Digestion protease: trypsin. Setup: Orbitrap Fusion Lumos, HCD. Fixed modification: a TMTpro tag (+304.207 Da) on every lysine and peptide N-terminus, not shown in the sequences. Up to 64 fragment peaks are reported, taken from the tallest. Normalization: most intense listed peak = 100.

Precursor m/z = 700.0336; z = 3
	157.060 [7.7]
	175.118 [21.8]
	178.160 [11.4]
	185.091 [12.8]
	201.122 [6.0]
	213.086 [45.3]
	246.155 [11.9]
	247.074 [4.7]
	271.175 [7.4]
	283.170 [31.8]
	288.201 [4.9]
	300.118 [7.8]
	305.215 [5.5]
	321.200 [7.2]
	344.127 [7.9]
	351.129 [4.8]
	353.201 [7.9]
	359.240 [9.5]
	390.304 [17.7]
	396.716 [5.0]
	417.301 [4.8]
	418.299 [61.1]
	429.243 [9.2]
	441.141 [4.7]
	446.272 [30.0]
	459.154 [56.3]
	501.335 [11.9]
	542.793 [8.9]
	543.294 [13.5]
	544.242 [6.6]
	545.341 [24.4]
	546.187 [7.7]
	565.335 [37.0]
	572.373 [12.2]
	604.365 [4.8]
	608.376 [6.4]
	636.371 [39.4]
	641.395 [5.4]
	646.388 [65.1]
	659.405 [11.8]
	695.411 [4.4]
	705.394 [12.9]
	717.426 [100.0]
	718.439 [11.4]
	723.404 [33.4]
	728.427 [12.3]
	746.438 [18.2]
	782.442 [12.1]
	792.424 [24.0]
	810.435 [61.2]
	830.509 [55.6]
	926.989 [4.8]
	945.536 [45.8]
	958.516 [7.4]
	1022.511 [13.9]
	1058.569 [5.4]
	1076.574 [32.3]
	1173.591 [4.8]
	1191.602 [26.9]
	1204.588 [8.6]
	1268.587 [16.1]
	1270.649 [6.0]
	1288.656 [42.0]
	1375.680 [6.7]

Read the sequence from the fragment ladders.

For precursor m/z 700.0336 and charge 3+: neutral mass 2097.079 Da.

Starting from water plus a proton (19.018), the y series reads from the C-terminus:
y1 175.118: +156.100 = R
y2 288.201: +113.083 = L/I
y3 359.240: +71.039 = A
y4 446.272: +87.032 = S
y5 545.341: +99.069 = V
y6 646.388: +101.047 = T
y7 717.426: +71.038 = A
y8 830.509: +113.083 = L/I
y9 945.536: +115.027 = D
y10 1076.574: +131.038 = M
y11 1191.602: +115.028 = D
y12 1288.656: +97.054 = P
y13 1375.680: +87.024 = S
Between the last y ion and the whole peptide (MH+): 722.41 = an unread stretch

b ions in order from the N-terminus, measured from a proton (1.007):
b1 418.299: +417.292 = L/I with the terminal +304.21
b2 565.335: +147.036 = M(+15.99)
b3 636.371: +71.036 = A
b4 723.404: +87.033 = S
b5 810.435: +87.031 = S
b7 1022.511: +212.076 = possibly D + P (order not shown)
b9 1268.587: +246.076 = possibly D + M (order not shown)

The match is IM[Oxidation]ASSPDMDLATVSALR (calculated mass 2097.077 Da). The masses do not tell L from I, so that choice is not read from the ladders.

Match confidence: very high, 99%
Identified fragments:
175.118  y1
185.091  int(SP)
201.122  int(TV)
213.086  int(PD)
247.074  int(DM)
271.175  y2-NH3
288.201  y2
300.118  int(SPD)
305.215  tag ion
344.127  int(PDM)
359.240  y3
390.304  a1
418.299  b1
429.243  y4-NH3
446.272  y4
459.154  int(PDMD)
501.335  b2-CH4SO
545.341  y5
565.335  b2
572.373  b3-CH4SO
608.376  a3
636.371  b3
646.388  y6
659.405  b4-CH4SO
695.411  a4
705.394  b4-H2O
717.426  y7
723.404  b4
746.438  b5-CH4SO
782.442  a5
792.424  b5-H2O
810.435  b5
830.509  y8
945.536  y9
958.516  b7-CH4SO
1022.511  b7
1058.569  y10-H2O
1076.574  y10
1173.591  y11-H2O
1191.602  y11
1204.588  b9-CH4SO
1268.587  b9
1270.649  y12-H2O
1288.656  y12
1375.680  y13